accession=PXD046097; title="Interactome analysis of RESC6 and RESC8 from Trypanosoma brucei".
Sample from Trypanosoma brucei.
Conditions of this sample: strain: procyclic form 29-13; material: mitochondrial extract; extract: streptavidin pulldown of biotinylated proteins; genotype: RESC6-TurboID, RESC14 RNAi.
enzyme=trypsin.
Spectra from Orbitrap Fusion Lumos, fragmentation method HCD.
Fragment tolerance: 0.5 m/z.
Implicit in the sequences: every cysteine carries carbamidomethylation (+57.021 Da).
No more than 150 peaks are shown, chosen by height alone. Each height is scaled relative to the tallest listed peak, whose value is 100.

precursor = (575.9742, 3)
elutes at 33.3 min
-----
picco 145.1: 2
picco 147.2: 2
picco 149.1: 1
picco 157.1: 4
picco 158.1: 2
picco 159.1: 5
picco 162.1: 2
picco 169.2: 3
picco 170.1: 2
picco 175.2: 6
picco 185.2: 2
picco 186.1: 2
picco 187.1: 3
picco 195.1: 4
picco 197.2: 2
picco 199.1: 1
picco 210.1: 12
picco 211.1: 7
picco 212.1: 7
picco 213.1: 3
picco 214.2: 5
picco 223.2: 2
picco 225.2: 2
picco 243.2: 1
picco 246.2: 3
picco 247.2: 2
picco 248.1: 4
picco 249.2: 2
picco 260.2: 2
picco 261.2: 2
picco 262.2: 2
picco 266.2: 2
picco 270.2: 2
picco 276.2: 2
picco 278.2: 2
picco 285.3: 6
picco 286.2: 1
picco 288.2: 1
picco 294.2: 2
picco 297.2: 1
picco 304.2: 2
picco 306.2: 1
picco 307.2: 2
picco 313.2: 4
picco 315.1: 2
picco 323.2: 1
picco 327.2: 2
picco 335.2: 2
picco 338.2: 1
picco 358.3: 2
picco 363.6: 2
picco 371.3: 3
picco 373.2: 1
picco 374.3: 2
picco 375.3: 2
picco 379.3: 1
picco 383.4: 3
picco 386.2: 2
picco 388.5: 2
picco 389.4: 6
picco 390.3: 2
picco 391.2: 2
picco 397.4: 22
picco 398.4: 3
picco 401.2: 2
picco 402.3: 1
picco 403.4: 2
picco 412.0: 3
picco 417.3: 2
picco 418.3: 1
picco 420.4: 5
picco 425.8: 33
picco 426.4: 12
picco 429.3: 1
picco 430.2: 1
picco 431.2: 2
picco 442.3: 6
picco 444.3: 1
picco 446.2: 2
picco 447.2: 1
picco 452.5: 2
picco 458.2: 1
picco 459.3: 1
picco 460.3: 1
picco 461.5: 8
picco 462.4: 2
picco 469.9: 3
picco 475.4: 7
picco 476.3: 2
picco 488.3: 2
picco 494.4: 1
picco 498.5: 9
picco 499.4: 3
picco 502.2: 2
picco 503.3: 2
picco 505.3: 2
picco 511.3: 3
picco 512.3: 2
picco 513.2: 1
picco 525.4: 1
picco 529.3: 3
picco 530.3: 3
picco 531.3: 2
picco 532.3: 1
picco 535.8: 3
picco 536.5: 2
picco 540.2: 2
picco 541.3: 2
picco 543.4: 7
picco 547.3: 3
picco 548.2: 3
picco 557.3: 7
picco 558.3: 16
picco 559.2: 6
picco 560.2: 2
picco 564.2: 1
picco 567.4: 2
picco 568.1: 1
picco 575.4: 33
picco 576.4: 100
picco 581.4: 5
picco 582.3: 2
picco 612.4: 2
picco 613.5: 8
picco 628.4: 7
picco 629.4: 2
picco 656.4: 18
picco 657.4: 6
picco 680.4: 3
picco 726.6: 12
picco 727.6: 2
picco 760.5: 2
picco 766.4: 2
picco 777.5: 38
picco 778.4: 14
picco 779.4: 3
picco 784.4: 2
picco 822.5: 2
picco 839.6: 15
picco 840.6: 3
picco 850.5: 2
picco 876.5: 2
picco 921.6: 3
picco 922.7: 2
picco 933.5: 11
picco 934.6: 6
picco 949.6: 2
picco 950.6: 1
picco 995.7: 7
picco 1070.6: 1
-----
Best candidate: RAVDTIHGVPVYNER
Reliability: 0.99
Alternative assignments: none in contention
Elemental formula: C75H120N24O23; Precursor mass error: +2.9 ppm; Share of listed intensity explained: 31%; Bonds covered: 11 of 14; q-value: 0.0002; Neutral mass: 1724.901 Da; Order not fixed by the main ion series: R1-V3, Y12-N13
Assignments:
mz,ion
157.1,y1-H2O
175.2,y1
210.1,b2-H2O or y3^2
304.2,y2
327.2,b3
397.4,b7^2
425.8,b8^2
442.3,b4
475.4,b9^2
543.4,b5
581.4,y4
582.3,y4 isotope
628.4,a6
656.4,b6
657.4,b6 isotope
680.4,y5
777.5,y6
778.4,y6 isotope
850.5,b8
876.5,y7
933.5,y8
934.6,y8 isotope
949.6,b9
950.6,b9 isotope
1070.6,y9